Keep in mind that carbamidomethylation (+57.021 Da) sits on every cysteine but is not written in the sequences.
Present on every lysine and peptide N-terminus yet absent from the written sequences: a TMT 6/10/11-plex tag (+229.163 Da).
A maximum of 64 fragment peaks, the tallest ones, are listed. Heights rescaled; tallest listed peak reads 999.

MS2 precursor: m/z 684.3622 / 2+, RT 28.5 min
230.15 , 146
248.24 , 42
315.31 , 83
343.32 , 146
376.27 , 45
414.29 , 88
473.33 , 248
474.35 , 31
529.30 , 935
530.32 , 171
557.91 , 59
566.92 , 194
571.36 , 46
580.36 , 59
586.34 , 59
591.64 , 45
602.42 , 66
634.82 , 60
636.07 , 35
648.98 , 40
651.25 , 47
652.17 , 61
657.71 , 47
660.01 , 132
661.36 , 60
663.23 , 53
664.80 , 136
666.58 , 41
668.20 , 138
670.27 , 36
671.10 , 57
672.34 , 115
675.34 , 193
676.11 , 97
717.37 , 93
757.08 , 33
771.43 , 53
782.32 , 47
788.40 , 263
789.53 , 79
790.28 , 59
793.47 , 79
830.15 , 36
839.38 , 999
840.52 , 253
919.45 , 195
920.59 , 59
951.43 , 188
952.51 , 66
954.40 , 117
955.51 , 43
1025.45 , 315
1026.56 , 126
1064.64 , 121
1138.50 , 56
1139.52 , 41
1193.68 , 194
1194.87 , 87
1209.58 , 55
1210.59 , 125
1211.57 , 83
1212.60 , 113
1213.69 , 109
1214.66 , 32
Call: IADGMAYIER (confident)
Molecular formula: C57[13C]4H99N14[15N]O18S; Error: -1.4 ppm; Share of listed intensity explained: 60%; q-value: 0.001; Protein: Tyrosine-protein kinase Yes (YES1, P07947); Position in protein: 380-389; Neutral mass: 1366.710 Da; Peptide ends: one end was not made by the enzyme
Assigned peaks: 580.36 [y4+] | 651.25 [y5+] | 782.32 [y6+] | 839.38 [y7+] | 954.40 [y8+] | 1025.45 [y9+] | 343.32 [b1+] | 414.29 [b2+] | 529.30 [b3+] | 586.34 [b4+] | 717.37 [b5+] | 788.40 [b6+] | 951.43 [b7+] | 1064.64 [b8+] | 1193.68 [b9+] | 315.31 [a1+] | 675.34 [p-H2O++] | 530.32 [b3+ isotope] | 789.53 [b6+ isotope] | 840.52 [y7+ isotope] | 952.51 [b7+ isotope] | 955.51 [y8+ isotope] | 1026.56 [y9+ isotope] | 1194.87 [b9+ isotope]

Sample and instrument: Sample organism: Homo sapiens. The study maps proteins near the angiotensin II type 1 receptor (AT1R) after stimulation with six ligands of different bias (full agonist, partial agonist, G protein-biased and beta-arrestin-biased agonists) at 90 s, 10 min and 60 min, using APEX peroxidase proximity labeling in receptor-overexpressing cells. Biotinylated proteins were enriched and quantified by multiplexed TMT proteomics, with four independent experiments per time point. Sample details: material: cells (streptavidin-enriched proximity-labeled proteins); genotype: doxycycline-inducible AT1R-APEX overexpression; extract: biotin-streptavidin enrichment; method: TMT multiplexed labeling, Orbitrap. Digestion was done with trypsin. Precursors were fragmented using CID. Low-resolution MS/MS; allow 0.5 m/z on fragment masses.